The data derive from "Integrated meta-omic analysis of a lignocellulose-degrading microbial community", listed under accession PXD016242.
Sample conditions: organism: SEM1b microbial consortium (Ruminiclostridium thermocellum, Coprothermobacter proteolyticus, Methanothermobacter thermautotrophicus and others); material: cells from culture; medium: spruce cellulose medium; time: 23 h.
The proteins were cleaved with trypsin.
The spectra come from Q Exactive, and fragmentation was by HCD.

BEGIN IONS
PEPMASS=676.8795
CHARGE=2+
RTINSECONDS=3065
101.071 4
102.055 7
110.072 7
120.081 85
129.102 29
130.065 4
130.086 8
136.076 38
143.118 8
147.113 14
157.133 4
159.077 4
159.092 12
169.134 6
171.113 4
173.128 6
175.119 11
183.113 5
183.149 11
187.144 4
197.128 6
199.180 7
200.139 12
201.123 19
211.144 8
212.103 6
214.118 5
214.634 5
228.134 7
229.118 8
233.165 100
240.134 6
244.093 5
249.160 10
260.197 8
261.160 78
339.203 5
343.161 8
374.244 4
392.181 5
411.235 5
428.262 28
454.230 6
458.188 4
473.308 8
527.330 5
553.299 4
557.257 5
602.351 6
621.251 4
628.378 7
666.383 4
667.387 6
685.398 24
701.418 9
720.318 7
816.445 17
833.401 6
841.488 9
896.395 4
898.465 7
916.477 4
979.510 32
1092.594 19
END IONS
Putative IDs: {"IFIYDVENVIK": 0.99}
Chemical formula: C65H101N13O18
Monoisotopic mass: 1351.7388 Da
Mass error: +4.2 ppm
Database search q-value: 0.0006
Source protein: Ammonium transporter (Cthe_1499, A3DFJ8)
Species: Acetivibrio thermocellus
Labelled peaks: immonium E 102.055, immonium F 120.081, y1-H2O 129.102, y1-NH3 130.086, immonium Y 136.076, y1 147.113, int(VE-CO) 201.123, int(NV) 214.118, int(VE) 229.118, a2 233.165, int(EN) 244.093, y2 260.197, b2 261.160, int(VEN) 343.161, b3 374.244, int(IYD) 392.181, int(DVEN) 458.188, y4 473.308, y5 602.351, y6 701.418, y7 816.445, y8 979.510, y9 1092.594